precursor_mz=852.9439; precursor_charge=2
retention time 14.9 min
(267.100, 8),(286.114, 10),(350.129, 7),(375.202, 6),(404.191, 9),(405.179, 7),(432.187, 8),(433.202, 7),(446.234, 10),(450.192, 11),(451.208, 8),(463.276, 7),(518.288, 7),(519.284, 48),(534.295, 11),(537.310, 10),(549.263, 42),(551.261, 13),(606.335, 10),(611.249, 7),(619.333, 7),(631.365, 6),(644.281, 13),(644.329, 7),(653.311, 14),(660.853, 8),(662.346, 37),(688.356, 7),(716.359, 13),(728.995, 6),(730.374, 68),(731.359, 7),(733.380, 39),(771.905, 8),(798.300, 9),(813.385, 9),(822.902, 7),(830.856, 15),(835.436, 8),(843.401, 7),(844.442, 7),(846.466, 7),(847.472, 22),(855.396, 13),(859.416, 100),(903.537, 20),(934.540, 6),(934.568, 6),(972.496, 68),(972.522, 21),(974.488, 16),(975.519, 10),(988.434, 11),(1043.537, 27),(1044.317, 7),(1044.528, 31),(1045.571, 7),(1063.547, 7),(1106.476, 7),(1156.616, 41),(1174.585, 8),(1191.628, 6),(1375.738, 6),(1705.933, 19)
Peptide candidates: {"(+57.02)-ASSFVLALEPELESR": 0.25}
Measured neutral mass: 1703.873 Da
Peaks accounted for: {"432.19": "b4-H2O", "450.19": "b4", "549.26": "b5", "619.33": "y11-H2O 2+", "644.33": "b6-H2O", "662.35": "b6", "730.37": "y6", "733.38": "b7", "844.44": "precursor-NH3 2+", "846.47": "b8", "859.42": "y7", "972.50": "y8", "975.52": "b9", "1043.54": "y9", "1156.62": "y10"}

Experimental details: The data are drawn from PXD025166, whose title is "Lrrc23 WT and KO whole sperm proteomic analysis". Origin (species): Mus musculus. Experimental condition: material: sperm; genotype: wild type; extract: urea lysate, trypsin digest. Digestion of the proteins employed trypsin. Note that the instrument was timsTOF Pro.